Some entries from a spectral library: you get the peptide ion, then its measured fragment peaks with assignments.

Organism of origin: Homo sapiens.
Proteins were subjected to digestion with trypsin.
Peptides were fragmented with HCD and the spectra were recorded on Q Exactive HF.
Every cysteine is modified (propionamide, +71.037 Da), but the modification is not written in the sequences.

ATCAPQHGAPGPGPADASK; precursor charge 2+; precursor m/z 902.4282
(129.103, 102) y1-H2O
(130.087, 62) y1-NH3
(138.056, 122)
(147.059, 112)
(147.113, 70) y1
(168.066, 38)
(175.119, 86)
(204.087, 111)
(224.103, 118)
(226.119, 80) internal PQ
(234.146, 181) y2
(242.114, 94)
(246.157, 163)
(305.184, 280) y3
(313.152, 349)
(329.128, 176) b3-H2O
(347.139, 87) b3
(363.175, 38) internal PQH
(418.175, 78) b4
(420.207, 158) y4
(438.199, 75) internal PGPAD
(491.239, 186) y5
(581.288, 86) y13^2+
(588.302, 172) y6
(592.271, 179)
(645.319, 119) y7
(693.844, 323) y15^2+
(715.350, 120)
(729.360, 101) y16^2+
(736.335, 60)
(742.374, 282) y8
(752.355, 124) a7
(759.343, 175)
(768.353, 65)
(771.345, 359)
(780.344, 151) b7
(781.365, 63)
(799.394, 160) y9
(809.382, 77)
(816.382, 66) y17^2+
(816.892, 111)
(830.380, 726)
(837.372, 150) b8
(843.375, 95)
(878.438, 112) y10-H2O
(880.427, 131)
(881.416, 62)
(885.444, 72)
(890.398, 65) b9-H2O
(893.438, 168)
(893.930, 235)
(896.449, 999) y10
(908.405, 595) b9
(967.477, 118) y11
(1024.507, 329) y12
(1062.477, 138) b11
(1083.514, 58)
(1161.577, 216) y13
(1216.565, 87) b13
(1386.681, 339) y15
(1458.711, 73)
(1499.681, 67) b16
(1500.677, 98) b16 M+1
(1571.702, 60)
Conf.: very high

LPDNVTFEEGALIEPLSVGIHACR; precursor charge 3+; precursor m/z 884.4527
(183.113, 84)
(183.149, 43) a2
(186.124, 25)
(199.180, 28)
(204.087, 49)
(204.134, 26)
(211.144, 34) b2
(254.150, 153)
(272.160, 87)
(327.129, 29) internal PDN
(349.164, 39) y2
(357.249, 26)
(398.202, 32)
(420.203, 35) y3
(426.200, 48) internal PDNV
(440.216, 36) b4
(447.221, 33)
(457.237, 46) y8^2+
(494.259, 25)
(511.286, 40) a5
(539.281, 71) b5
(546.288, 29)
(551.755, 37)
(557.263, 160) y4
(562.308, 249) y10^2+
(582.317, 29)
(587.275, 31)
(595.304, 38)
(617.824, 80) y11-H2O^2+
(619.230, 26)
(623.315, 29)
(640.324, 75) b6
(659.379, 25)
(670.346, 37) y5
(727.367, 274) y6
(787.386, 28)
(803.347, 36)
(809.381, 28)
(826.436, 93) y7
(829.920, 31)
(842.478, 38)
(891.421, 45)
(900.427, 27)
(913.470, 253) y8
(956.502, 37)
(964.450, 31)
(1026.551, 87) y9
(1028.456, 29) b9-NH3
(1051.449, 33)
(1053.055, 93)
(1060.464, 36)
(1102.496, 114) b10
(1123.606, 999) y10
(1134.572, 107)
(1156.526, 42) b11-NH3
(1173.543, 312) b11
(1175.538, 35)
(1234.620, 38) y11-H2O
(1240.666, 132)
(1252.648, 303) y11
(1254.650, 34)
(1286.625, 218) b12
(1365.724, 172) y12
(1472.761, 28)
Conf.: very high

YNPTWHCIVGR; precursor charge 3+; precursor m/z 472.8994
(101.071, 60)
(102.055, 72)
(103.039, 345)
(110.071, 187) immonium H
(120.081, 435)
(126.079, 58)
(129.102, 251)
(130.086, 72)
(131.070, 56)
(131.081, 105)
(133.086, 197)
(136.076, 999) immonium Y
(143.081, 60)
(143.118, 154)
(147.065, 47)
(147.112, 123)
(154.073, 52)
(159.076, 141)
(159.091, 200) immonium W
(171.077, 70)
(171.112, 101) internal PT-CO
(173.128, 63)
(175.119, 165) y1
(181.097, 52) internal PT-H2O
(183.112, 104)
(191.082, 56)
(199.107, 59) internal PT
(201.123, 137)
(204.134, 56)
(221.128, 131)
(229.118, 46)
(232.140, 72) y2
(233.092, 285)
(254.149, 56)
(261.086, 107) b2-NH3
(262.120, 46)
(278.113, 85) b2
(331.207, 85) y3
(378.202, 164) y6^2+
(380.863, 61)
(390.212, 48)
(401.215, 53)
(402.213, 59)
(409.217, 56)
(431.249, 58)
(444.293, 115) y4
(450.678, 72)
(462.728, 53) y7-NH3^2+
(463.228, 53) y7-NH3^2+ M+1
(471.241, 84) y7^2+
(481.771, 49)
(521.240, 86)
(521.767, 86) y8^2+
(570.290, 184) y9^2+
(586.332, 54)
(616.339, 74)
(618.338, 300) y5
(668.308, 91)
(671.344, 100)
(687.381, 83)
(755.396, 226) y6
(941.478, 121) y7
(942.465, 54)
(1042.517, 57) y8
Conf.: very high

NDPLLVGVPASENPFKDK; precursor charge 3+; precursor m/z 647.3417
(136.076, 206)
(141.066, 80)
(141.102, 126)
(147.113, 115) y1
(157.097, 73)
(159.077, 114)
(169.096, 119)
(171.113, 118)
(175.120, 123)
(183.149, 299)
(184.072, 163)
(185.055, 97)
(185.165, 73)
(187.071, 100)
(199.107, 100)
(199.180, 100)
(201.123, 979)
(202.082, 151) a2
(204.134, 134)
(211.144, 379)
(213.160, 83)
(215.139, 87)
(229.118, 576)
(230.077, 178) b2
(244.165, 133)
(262.140, 81) y2
(270.181, 145) internal LVG
(300.155, 83)
(303.203, 80)
(310.103, 90) b3-NH3
(324.228, 280) internal PLL
(327.130, 114) b3
(341.254, 121)
(423.296, 79) internal PLLV
(466.267, 80)
(480.318, 156) internal PLLVG
(496.295, 133)
(496.796, 373)
(504.318, 88)
(551.388, 84)
(553.298, 75) b5
(566.785, 729) y10^2+
(579.393, 136)
(634.357, 226) y5
(644.827, 136) y12^2+
(680.395, 133)
(681.400, 136)
(694.363, 104) y13^2+
(748.401, 122) y6
(750.898, 72) y14^2+
(751.408, 108)
(793.485, 139)
(795.472, 89)
(856.471, 75)
(894.537, 119)
(895.529, 173)
(964.469, 198) y8
(986.453, 88)
(991.577, 256)
(992.585, 372)
(1035.509, 137) y9
(1063.622, 160)
(1132.562, 999) y10
(1288.648, 170) y12
Conf.: very high

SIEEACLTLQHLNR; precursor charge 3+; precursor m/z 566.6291
(120.081, 254)
(128.108, 64)
(129.102, 309)
(130.066, 72)
(130.086, 128)
(136.076, 228)
(142.032, 66)
(143.118, 169)
(147.059, 180)
(147.113, 208)
(157.134, 248)
(159.092, 174)
(169.134, 72)
(170.027, 78)
(171.076, 77)
(173.129, 999) a2
(175.119, 192) y1
(185.129, 94)
(186.069, 60)
(187.054, 205)
(187.144, 243)
(197.128, 85)
(199.180, 91)
(201.123, 244) b2
(204.080, 274)
(215.139, 121)
(231.098, 61)
(232.075, 143)
(233.132, 116)
(241.081, 60)
(258.145, 94)
(289.162, 88) y2
(389.145, 71)
(400.230, 87)
(402.247, 78) y3
(417.245, 72)
(441.250, 74) y7^2+
(484.268, 141)
(486.294, 109)
(497.286, 83)
(503.282, 68)
(539.307, 204) y4
(584.320, 63)
(584.817, 93) y9^2+
(620.832, 82)
(632.322, 95)
(641.835, 154)
(667.363, 191) y5
(675.344, 89)
(726.367, 65)
(731.393, 216)
(732.385, 66)
(734.876, 189)
(738.360, 81)
(740.869, 67) y12-NH3^2+
(749.372, 83) y12^2+
(780.448, 162) y6
(788.430, 92)
(830.463, 177)
(872.473, 93)
(881.497, 305) y7
(967.516, 142)
(994.581, 148) y8
(1168.622, 61) y9
Conf.: very high